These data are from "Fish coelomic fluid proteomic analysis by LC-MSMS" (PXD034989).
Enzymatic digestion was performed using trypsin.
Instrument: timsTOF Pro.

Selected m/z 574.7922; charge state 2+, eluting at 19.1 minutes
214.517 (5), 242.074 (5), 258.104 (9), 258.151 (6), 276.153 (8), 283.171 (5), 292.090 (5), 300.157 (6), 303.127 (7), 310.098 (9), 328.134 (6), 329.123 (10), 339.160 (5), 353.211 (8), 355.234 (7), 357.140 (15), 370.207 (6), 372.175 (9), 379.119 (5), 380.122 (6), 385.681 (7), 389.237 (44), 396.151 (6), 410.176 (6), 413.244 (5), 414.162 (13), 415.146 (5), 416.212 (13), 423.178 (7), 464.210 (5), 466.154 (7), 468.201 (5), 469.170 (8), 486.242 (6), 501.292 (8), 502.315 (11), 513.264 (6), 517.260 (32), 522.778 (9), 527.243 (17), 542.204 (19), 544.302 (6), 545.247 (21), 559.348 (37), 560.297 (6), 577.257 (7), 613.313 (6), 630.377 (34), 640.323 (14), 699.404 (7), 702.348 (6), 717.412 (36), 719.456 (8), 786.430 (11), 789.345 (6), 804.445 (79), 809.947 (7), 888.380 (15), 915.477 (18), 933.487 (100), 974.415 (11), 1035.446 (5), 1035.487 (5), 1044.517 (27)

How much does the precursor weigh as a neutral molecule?
1147.570 Da, which is the difference m/z − 1.00728 multiplied by 2.

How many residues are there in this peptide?
Length: 11 residues.

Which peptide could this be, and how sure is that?
SQESSAGLLEK
Posterior probability: 99%

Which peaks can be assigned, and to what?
{"276.153": "y2", "303.127": "int. SSAG", "355.234": "int. AGLL", "389.237": "y3", "414.162": "b4-H2O", "415.146": "b4-NH3", "502.315": "y4", "559.348": "y5", "630.377": "y6", "699.404": "y7-H2O", "717.412": "y7", "786.430": "y8-H2O", "804.445": "y8", "915.477": "y9-H2O", "933.487": "y9", "1044.517": "y10-NH3"}